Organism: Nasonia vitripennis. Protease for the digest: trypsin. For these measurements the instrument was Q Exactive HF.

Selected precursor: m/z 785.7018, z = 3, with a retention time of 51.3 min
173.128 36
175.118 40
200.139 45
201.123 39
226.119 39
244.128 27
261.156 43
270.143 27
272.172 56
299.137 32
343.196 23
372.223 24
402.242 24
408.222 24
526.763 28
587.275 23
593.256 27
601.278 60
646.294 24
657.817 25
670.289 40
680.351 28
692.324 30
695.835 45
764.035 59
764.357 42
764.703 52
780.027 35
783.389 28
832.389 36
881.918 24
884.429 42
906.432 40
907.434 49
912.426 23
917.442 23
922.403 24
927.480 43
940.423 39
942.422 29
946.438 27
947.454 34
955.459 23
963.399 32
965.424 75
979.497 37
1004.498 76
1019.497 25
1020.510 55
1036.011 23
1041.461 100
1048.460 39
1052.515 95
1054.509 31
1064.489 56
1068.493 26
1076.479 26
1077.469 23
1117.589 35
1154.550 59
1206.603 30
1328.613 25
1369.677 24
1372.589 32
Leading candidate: YGDKEVTGDVHLTW(ox)NSEFNK
How sure: 70%
Alternative assignments: n/a
Annotation:
- y2, 261.156
- y3, 408.222
- y7, 940.423
- y8, 1041.461
- y9, 1154.550
- y11^2+, 695.835
- y14^2+, 832.389
- y15^2+, 881.918
- y16^2+, 946.438
- b5, 593.256
- b6, 692.324
- b9, 965.424
- b10, 1064.489
- b11^2+, 601.278
- b12^2+, 657.817
- y2-NH3, 244.128
- y7-H2O, 922.403
- p-NH3^3+, 780.027